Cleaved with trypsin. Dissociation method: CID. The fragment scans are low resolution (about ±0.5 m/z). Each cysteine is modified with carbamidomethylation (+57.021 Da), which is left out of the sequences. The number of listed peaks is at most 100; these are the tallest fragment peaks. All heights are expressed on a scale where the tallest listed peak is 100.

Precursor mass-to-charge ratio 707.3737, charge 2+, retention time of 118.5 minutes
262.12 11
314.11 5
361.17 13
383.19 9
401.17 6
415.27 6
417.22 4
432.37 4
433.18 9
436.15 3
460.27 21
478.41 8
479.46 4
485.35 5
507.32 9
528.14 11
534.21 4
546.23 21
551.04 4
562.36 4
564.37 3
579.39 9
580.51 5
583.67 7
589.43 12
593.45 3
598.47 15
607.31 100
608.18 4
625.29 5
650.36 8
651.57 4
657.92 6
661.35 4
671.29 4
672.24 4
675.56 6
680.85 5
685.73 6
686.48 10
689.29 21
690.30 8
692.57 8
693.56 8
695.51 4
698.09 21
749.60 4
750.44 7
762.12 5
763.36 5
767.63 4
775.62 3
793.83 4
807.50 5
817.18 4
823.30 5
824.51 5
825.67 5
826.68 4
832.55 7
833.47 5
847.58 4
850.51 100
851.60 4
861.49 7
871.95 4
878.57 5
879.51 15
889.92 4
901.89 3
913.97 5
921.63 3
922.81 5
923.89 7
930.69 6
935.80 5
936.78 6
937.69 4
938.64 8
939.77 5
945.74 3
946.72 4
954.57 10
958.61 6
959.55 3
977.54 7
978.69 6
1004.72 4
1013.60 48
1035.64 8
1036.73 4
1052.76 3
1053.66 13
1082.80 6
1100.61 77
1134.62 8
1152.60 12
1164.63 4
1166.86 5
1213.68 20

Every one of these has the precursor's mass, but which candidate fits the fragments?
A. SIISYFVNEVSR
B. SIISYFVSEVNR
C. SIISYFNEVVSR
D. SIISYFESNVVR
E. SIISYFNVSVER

Pick C, SIISYFNEVVSR. Matched fragment ions of the b and y series: 14 for A, 10 for B, 18 for C, 10 for D and 12 for E.

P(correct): 0.99
Peak annotations:
262.12  y2
361.17  y3
383.19  b4-18
460.27  y4
507.32  y8^2
546.23  b5-18
564.37  b5
589.43  y5
598.47  y10-18^2
607.31  y10^2
686.48  y6-17
807.50  b7-18
832.55  y7-18
850.51  y7
851.60  y7 M+1
954.57  b8
1013.60  y8
1035.64  b9-18
1036.73  b9-18 M+1
1053.66  b9
1100.61  y9
1134.62  b10-18
1152.60  b10
1213.68  y10